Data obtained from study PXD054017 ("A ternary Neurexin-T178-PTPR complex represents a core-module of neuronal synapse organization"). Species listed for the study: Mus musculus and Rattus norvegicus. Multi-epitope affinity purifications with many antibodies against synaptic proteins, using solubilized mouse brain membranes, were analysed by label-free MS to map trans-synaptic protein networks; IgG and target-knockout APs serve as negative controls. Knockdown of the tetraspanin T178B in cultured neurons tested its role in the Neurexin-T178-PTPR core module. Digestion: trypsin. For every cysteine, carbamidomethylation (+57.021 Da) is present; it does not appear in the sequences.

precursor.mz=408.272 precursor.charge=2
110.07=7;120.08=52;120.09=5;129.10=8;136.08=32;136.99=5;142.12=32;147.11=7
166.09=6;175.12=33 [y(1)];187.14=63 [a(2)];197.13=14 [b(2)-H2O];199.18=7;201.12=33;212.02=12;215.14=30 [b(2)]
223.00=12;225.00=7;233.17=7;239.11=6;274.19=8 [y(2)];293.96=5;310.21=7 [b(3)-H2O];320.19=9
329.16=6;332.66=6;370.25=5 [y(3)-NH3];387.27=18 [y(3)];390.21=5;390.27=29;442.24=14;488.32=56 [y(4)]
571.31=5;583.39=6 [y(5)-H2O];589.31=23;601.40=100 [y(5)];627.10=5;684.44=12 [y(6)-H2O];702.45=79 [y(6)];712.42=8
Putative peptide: LTITLVR
Confidence: 65%
Competing matches: ITLTLVR (30%)
Mass alone cannot separate the I and L versions.
Neutral mass: 814.529 Da